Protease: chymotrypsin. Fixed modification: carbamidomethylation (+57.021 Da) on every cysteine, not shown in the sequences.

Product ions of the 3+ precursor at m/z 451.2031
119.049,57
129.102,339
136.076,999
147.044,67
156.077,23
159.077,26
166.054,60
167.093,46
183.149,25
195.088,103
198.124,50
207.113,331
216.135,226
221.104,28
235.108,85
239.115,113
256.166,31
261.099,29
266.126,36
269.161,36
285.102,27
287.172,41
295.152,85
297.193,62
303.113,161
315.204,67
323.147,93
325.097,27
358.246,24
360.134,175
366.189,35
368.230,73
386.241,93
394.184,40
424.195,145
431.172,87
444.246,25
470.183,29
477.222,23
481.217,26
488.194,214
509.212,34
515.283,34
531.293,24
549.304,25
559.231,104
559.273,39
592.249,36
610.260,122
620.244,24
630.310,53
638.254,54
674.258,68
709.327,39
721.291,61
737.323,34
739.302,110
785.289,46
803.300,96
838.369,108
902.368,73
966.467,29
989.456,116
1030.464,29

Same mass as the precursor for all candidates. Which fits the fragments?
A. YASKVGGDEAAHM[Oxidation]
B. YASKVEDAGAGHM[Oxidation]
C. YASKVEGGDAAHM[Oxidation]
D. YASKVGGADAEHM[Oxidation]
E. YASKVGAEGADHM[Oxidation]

Final answer: B, YASKVEDAGAGHM[Oxidation].

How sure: high
Marked peaks:
136.076	immonium Y
159.077	int(AS)
166.054	y1
167.093	int(GH-CO)
195.088	int(GH)
198.124	int(SK-H2O)
207.113	a2
216.135	int(SK)
235.108	b2
239.115	y2-CH4SO
266.126	int(AGH)
269.161	int(ASK-H2O)
285.102	y2-H2O
287.172	int(ASK)
297.193	int(SKV-H2O)
303.113	y2
315.204	int(SKV)
323.147	int(GAGH)
360.134	y3
386.241	int(ASKV)
424.195	b8-NH3++
431.172	y4
444.246	int(SKVE)
488.194	y5
531.293	b5-H2O
549.304	b5
559.231	y6
610.260	y7-CH4SO
674.258	y7
739.302	y8-CH4SO
785.289	y8-H2O
803.300	y8
838.369	y9-CH4SO
902.368	y9
966.467	y10-CH4SO
1030.464	y10